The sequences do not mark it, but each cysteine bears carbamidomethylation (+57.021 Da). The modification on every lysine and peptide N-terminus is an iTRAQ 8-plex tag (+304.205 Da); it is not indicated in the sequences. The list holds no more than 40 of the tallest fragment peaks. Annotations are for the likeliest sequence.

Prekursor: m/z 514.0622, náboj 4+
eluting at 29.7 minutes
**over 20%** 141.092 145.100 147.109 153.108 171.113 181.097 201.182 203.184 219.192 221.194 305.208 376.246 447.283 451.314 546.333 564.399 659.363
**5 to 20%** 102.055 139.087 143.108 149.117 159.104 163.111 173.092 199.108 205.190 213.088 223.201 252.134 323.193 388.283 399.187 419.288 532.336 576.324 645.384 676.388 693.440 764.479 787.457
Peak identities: imm. E (102.06) | internal PT-CO (171.11) | internal TA (173.09) | internal PT-H2O (181.10) | internal PT (199.11) | internal PD (213.09) | cleaved tag (305.21) | b1 (376.25) | internal PTAE (399.19) | a2 (419.29) | b2 (447.28) | y1 (451.31) | b5++ (546.33) | y2 (564.40) | b7++ (645.38) | b4 (659.36) | y3 (693.44) | y4 (764.48)
Assignment: AAPDKPTAELK - 99%
Modified residues: only the fixed ones
Precursor mass error: -7.3 ppm
Explained intensity: 60%
Backbone bonds with an ion: 8 of 10
From protein: Pyridoxal phosphate homeostasis protein (PLPBP, A0A452FU89)
Protein positions: 256-266
Protein's organism: Capra hircus
Stretches of unproven order: P3-D4, P6-T7

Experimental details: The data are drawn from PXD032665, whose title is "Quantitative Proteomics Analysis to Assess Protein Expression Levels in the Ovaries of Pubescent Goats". The material is from Capra hircus. Conditions of this sample: strain: Anhui white goat; material: ovary; itraq mix: prepubertal and pubertal ovaries. The sample was digested using trypsin. Acquired on Q Exactive HF.